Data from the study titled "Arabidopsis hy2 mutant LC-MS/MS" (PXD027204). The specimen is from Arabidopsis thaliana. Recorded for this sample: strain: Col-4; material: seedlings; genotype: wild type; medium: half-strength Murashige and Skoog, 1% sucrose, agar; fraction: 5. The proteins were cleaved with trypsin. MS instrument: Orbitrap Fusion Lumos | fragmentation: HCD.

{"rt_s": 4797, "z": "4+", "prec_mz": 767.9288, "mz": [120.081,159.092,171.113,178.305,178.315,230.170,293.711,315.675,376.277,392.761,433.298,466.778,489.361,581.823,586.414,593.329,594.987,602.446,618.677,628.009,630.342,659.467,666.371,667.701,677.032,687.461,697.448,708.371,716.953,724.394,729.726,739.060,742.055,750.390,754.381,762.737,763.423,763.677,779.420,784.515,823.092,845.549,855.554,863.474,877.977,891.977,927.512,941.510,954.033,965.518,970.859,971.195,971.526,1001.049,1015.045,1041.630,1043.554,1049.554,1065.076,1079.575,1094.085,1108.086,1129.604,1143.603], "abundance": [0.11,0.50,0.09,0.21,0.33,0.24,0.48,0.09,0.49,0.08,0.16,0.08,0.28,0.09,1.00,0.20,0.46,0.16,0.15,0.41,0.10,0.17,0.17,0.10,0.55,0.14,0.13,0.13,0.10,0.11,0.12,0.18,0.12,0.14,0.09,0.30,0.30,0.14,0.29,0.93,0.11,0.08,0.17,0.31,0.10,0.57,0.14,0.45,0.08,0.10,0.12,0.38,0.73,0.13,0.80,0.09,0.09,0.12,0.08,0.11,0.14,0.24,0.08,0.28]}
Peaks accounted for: {"159.09": "imm(W)", "230.17": "tag ion", "376.28": "y1", "466.78": "b4++", "489.36": "y2", "581.82": "b6++", "602.45": "y3", "659.47": "y4", "708.37": "b12+++", "716.95": "y8++", "742.06": "b13+++", "754.38": "b9++", "763.42": "precursor-H2O++++", "763.68": "precursor-NH3++++", "823.09": "b15+++", "845.55": "y5", "954.03": "y12++"}
Match: (+229.16)-K(+229.16)SEETESEEEK(+229.16)ETWGLLK(+229.16)
Match confidence: very strong, 99%
Elemental formula: C124[13C]16H226N26[15N]4O45; Monoisotopic mass: 3067.6737 Da; Precursor mass error: +4.1 ppm; Share of listed intensity explained: 20%; Backbone bonds with an ion: 10 of 17; Stretches of unproven order: K1-E4, T5-E6, S7-E9, K11-E12